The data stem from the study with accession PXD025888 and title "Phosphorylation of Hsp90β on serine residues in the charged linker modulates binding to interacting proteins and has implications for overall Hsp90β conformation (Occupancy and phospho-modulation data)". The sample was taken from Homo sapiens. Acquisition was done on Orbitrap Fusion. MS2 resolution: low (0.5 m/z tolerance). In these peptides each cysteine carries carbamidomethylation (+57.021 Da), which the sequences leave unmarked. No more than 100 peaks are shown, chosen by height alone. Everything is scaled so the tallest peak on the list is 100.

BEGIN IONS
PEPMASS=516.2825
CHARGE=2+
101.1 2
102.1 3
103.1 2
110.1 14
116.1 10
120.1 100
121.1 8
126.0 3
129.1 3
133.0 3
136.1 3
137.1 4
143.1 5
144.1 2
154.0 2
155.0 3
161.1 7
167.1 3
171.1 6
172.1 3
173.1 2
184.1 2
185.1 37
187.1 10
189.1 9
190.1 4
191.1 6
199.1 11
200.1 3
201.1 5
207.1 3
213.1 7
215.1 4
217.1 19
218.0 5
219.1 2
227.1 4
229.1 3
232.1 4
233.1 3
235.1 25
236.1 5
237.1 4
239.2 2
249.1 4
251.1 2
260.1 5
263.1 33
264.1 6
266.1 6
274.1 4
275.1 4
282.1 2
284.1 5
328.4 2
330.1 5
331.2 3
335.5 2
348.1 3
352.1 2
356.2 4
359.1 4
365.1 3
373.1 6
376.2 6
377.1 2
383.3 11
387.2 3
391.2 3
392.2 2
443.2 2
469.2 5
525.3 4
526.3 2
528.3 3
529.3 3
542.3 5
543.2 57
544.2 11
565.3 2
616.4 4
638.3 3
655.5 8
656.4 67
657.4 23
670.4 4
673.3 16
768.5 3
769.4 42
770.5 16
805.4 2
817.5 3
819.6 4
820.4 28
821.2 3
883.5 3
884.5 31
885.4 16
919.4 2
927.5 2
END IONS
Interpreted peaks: 167.1 y1-H2O, 185.1 y1, 235.1 a2, 263.1 b2, 266.1 y2-H2O, 284.1 y2, 348.1 a3, 376.2 b3, 377.1 b3 13C, 383.3 y3, 543.2 y4, 544.2 y4 13C, 656.4 y5, 657.4 y5 13C, 769.4 y6, 770.5 y6 13C, 884.5 y7, 885.4 y7 13C
Candidate: FDILCVVR(+10)
Confidence in the match: near certain
Modifications: a heavy SILAC label on R8
Mass error: -0.4 ppm
Intensity explained: 46%
Precursor neutral mass: 1030.550 Da
Order not fixed by the main ion series: none